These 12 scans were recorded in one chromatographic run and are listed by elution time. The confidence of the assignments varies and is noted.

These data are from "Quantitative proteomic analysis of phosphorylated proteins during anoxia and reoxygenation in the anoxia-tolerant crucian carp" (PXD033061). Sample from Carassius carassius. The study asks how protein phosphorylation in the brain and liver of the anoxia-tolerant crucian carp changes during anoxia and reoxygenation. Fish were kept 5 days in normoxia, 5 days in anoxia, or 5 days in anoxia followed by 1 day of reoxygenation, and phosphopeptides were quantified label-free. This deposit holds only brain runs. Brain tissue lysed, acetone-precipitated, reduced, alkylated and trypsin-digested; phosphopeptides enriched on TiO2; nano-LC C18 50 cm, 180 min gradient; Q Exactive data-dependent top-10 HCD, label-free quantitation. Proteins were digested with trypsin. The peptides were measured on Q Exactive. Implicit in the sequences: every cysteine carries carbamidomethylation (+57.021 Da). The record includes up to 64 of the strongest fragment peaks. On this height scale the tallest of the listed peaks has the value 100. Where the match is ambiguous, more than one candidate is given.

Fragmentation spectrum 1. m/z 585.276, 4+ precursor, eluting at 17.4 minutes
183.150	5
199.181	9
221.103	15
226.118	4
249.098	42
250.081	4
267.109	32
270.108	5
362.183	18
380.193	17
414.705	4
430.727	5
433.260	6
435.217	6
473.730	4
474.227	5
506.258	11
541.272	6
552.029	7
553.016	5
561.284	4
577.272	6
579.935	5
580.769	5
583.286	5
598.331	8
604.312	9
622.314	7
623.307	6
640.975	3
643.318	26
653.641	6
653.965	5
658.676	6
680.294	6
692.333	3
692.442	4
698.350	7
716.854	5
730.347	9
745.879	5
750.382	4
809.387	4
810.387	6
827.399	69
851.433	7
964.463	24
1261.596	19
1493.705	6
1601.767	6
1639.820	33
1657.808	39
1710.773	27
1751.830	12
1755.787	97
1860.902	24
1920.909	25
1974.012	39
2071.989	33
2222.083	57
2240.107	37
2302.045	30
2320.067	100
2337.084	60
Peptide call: EHLLEQTKS[Phospho]LDHPSHASSNK, 98%
Assignments: 249.098: b2-H2O | 267.109: b2 | 362.183: b3-H2O | 380.193: b3 | 435.217: y4 | 473.730: y9-H2O++ | 474.227: y9-NH3++ | 506.258: y5 | 553.016: y19++++ | 580.769: parent-H2O++++ | 604.312: b5-H2O | 622.314: b5 | 643.318: y6 | 653.641: y17+++ | 680.294: y12++ | 730.347: y7 | 745.879: y14-H3PO4++ | 750.382: b6 | 809.387: y8-H2O | 810.387: y8-NH3 | 827.399: y8 | 851.433: b7 | 964.463: y9 | 1261.596: y12-H3PO4 | 1493.705: b12-H2O | 1860.902: y17-H3PO4 | 1974.012: y18-H3PO4 | 2071.989: y18

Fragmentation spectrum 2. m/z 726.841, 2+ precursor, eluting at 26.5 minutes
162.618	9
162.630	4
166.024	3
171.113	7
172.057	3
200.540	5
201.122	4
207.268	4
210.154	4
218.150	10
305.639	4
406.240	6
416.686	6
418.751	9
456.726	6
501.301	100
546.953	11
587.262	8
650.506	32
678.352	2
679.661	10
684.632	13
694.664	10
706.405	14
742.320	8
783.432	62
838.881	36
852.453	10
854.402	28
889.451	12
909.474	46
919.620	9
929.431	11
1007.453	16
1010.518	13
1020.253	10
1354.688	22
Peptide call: LGSSTGS[Phospho]PGQPSVAK, 99%
Assignments: 171.113: b2 | 201.122: y2-NH3 | 218.150: y2 | 501.301: y5 | 783.432: y8 | 852.453: y9-H3PO4 | 854.402: b10-H3PO4 | 909.474: y10-H3PO4 | 1007.453: y10 | 1010.518: y11-H3PO4

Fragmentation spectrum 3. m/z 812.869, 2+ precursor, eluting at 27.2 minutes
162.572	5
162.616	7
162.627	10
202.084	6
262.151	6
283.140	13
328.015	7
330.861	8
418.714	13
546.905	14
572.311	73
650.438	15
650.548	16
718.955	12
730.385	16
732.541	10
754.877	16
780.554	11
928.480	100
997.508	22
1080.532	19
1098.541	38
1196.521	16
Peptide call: GGSVQTS[Phospho]PTGTPVNSR, 90%
Assignments: 202.084: b3 | 262.151: y2 | 283.140: b4-H2O | 572.311: y5 | 730.385: y7 | 928.480: y9 | 997.508: y10-H3PO4 | 1098.541: y11-H3PO4 | 1196.521: y11

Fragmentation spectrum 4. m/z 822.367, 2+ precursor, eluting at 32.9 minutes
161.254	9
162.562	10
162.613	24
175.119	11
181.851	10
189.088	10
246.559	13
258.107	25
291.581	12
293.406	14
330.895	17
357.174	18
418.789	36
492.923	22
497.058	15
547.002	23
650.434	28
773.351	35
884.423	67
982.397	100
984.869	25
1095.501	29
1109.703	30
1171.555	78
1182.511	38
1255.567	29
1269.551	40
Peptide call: TSSVSSISQQAS[Phospho]PER, 90%
Assignments: 175.119: y1 | 189.088: b2 | 258.107: b3-H2O | 357.174: b4-H2O | 884.423: y8-H3PO4 | 982.397: y8 | 1095.501: y9 | 1171.555: y11-H3PO4 | 1182.511: y10 | 1269.551: y11

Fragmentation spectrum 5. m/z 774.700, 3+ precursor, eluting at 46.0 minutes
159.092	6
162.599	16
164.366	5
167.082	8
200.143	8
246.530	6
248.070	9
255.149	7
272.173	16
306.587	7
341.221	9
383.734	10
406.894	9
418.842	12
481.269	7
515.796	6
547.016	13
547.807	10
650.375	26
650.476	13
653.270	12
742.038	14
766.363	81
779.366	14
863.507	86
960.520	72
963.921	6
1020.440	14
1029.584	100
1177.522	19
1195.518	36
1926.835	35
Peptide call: GQCVHALPCATPS[Phospho]PPTARPPK, 90%
Assignments: 162.599: y3-NH3++ | 341.221: y3 | 383.734: y7++ | 653.270: b6 | 742.038: parent-H3PO4+++ | 766.363: b7 | 863.507: y8 | 1029.584: y10-H3PO4 | 1177.522: b11-H2O | 1195.518: b11

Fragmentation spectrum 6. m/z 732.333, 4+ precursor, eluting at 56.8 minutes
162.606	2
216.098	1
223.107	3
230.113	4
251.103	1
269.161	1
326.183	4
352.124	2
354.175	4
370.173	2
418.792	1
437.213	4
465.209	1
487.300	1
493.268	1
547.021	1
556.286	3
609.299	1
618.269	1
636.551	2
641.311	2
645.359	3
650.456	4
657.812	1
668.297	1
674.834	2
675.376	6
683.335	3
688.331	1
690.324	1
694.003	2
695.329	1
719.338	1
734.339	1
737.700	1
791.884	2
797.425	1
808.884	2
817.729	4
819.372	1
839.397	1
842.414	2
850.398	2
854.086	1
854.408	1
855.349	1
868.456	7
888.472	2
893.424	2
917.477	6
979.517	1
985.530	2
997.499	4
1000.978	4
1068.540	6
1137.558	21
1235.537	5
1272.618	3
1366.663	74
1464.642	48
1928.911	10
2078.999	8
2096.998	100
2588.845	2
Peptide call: YSQGGGS[Phospho]LPAGSTTHLDHYGNTGTGGVVR, 65%; YS[Phospho]QGGGSLPAGSTTHLDHYGNTGTGGVVR, 15%; YSQGGGSLPAGS[Phospho]TTHLDHYGNTGTGGVVR, 5%
The site of the modification is ambiguous.
Assignments (best match): 216.098: int. AGS | 223.107: a2 | 251.103: b2 | 487.300: y5 | 609.299: y12++ | 645.359: y7 | 657.812: y13-H2O++ | 791.884: y15++ | 842.414: y16++ | 855.349: b17++ | 917.477: y10 | 1928.911: y19 | 2078.999: y21-H2O | 2096.998: y21

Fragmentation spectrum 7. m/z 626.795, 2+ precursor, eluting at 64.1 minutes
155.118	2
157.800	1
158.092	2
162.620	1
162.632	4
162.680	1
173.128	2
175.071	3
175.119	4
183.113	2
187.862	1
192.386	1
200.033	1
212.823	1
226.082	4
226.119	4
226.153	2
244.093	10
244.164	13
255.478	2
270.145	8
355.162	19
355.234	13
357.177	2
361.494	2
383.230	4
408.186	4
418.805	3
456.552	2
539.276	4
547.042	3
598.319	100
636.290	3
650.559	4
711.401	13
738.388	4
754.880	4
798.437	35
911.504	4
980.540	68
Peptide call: SSS[Phospho]LSLPQEPK, 90%; S[Phospho]SSLSLPQEPK, 5%
The site of the modification is ambiguous.
Assignments (best match): 175.071: b2 | 226.119: int. PQ | 226.153: y2-H2O | 244.093: b3-H3PO4 | 244.164: y2 | 355.162: int. PQE | 357.177: b4-H3PO4 | 598.319: y5 | 711.401: y6 | 798.437: y7 | 980.540: y9-H3PO4

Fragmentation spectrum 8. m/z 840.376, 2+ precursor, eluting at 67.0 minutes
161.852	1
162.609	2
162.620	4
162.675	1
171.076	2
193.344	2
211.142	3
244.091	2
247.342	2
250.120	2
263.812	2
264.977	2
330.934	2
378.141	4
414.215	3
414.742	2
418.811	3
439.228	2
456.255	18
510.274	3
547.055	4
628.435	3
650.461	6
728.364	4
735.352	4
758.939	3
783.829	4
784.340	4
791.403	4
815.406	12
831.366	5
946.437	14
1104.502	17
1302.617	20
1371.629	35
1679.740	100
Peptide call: LPS[Phospho]PTSAMSSGGAP[Oxidation]PAR, 50%; LPS[Phospho]PTSAMSSGGAPP[Oxidation]AR, 50%
The site of the modification is ambiguous.
Assignments (best match): 211.142: b2 | 378.141: b3 | 439.228: y4-NH3 | 456.255: y4 | 510.274: y5-NH3 | 728.364: y8 | 783.829: y16++ | 815.406: y9 | 831.366: parent-H2O++ | 946.437: y10 | 1104.502: y12 | 1302.617: y14 | 1371.629: y15-H3PO4 | 1679.740: parent

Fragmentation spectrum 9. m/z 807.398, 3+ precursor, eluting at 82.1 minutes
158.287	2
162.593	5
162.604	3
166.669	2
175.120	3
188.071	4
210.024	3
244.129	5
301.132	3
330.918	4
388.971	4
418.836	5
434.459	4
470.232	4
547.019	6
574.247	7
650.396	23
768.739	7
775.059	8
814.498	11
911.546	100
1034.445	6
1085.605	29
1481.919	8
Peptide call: SEDKNPVSS[Phospho]PTLSSPPFGLKPR, 40%; SEDKNPVS[Phospho]SPTLSSPPFGLKPR, 10%
The site of the modification is ambiguous.
Assignments (best match): 175.120: y1 | 244.129: int. DK | 574.247: b5 | 814.498: y7 | 911.546: y8 | 1085.605: y10

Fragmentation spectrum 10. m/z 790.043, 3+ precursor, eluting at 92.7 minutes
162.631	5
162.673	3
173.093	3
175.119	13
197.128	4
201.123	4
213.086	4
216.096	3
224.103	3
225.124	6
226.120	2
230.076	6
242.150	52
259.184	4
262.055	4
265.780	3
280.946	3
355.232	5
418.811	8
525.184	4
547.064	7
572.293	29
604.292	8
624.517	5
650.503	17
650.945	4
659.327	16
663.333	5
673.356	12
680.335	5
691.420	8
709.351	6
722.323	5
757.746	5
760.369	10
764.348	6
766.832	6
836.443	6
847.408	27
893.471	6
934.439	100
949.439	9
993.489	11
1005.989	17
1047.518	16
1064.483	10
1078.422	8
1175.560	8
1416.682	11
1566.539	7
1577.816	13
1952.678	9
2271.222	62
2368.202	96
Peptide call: LQLSTS[Phospho]LEGPSQISSTSPYHR, 40%; LQLS[Phospho]TSLEGPSQISSTSPYHR, 35%; LQLST[Phospho]SLEGPSQISSTSPYHR, 20%
The site of the modification is ambiguous.
Assignments (best match): 175.119: y1 | 201.123: int. LS | 216.096: int. SQ | 225.124: b2-NH3 | 242.150: b2 | 355.232: b3 | 572.293: y4 | 659.327: y5 | 680.335: y12++ | 760.369: y6 | 764.348: y14-H2O++ | 847.408: y7 | 934.439: y8 | 1047.518: y9 | 1175.560: y10 | 1416.682: y13

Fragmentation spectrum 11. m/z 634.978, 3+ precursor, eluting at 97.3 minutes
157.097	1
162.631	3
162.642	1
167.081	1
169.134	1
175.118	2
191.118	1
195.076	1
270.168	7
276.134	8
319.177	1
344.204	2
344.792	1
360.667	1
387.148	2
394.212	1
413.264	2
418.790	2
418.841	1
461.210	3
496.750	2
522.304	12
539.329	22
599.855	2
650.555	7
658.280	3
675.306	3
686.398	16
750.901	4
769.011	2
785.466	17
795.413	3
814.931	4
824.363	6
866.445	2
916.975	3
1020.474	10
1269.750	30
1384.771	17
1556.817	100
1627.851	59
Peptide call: GGGGSDRAPS[Phospho]PVVFPGLPR, 90%
Assignments: 175.118: y1 | 270.168: y5++ | 461.210: b11-H3PO4++ | 522.304: y5-NH3 | 539.329: y5 | 686.398: y6 | 785.466: y7 | 824.363: b10-H3PO4

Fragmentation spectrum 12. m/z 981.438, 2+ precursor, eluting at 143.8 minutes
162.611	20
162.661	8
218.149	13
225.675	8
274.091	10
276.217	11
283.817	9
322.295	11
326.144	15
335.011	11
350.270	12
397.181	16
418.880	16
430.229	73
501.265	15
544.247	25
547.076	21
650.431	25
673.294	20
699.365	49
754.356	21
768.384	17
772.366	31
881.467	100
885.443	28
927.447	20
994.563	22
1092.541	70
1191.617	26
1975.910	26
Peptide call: AS[Phospho]GQAFEVILS[Phospho]PTAPDAK, 99%
Assignments: 218.149: y2 | 326.144: b4-H3PO4 | 397.181: b5-H3PO4 | 430.229: y4 | 501.265: y5 | 544.247: b6-H3PO4 | 673.294: b7-H3PO4 | 699.365: y7 | 768.384: y8-H3PO4 | 772.366: b8-H3PO4 | 881.467: y9-H3PO4 | 885.443: b9-H3PO4 | 994.563: y10-H3PO4 | 1092.541: y10 | 1191.617: y11